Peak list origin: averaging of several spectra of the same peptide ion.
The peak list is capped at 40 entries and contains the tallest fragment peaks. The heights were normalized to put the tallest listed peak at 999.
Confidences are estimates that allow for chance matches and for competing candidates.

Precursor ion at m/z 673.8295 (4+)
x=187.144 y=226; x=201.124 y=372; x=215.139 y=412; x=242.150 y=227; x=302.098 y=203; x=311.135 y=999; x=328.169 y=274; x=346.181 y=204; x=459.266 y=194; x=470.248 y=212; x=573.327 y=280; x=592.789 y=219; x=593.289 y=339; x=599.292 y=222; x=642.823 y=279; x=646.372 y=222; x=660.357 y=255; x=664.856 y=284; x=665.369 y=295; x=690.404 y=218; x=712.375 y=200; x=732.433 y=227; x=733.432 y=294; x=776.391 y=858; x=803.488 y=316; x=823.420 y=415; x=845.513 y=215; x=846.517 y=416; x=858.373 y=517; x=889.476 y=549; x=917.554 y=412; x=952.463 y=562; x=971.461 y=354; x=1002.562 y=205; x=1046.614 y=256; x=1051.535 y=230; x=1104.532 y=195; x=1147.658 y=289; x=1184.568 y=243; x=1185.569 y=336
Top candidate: VN(+0.98)SQVKQAQYN(+0.98)FVGASEQLESAHR - 60%
Fragment assignments: 470.248: y4 | 592.789: y11^2 | 599.292: y5 | 712.375: y6 | 1184.568: y11 | 1185.569: y11 M+1

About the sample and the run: Derived from Escherichia coli. The fragmentation method was HCD.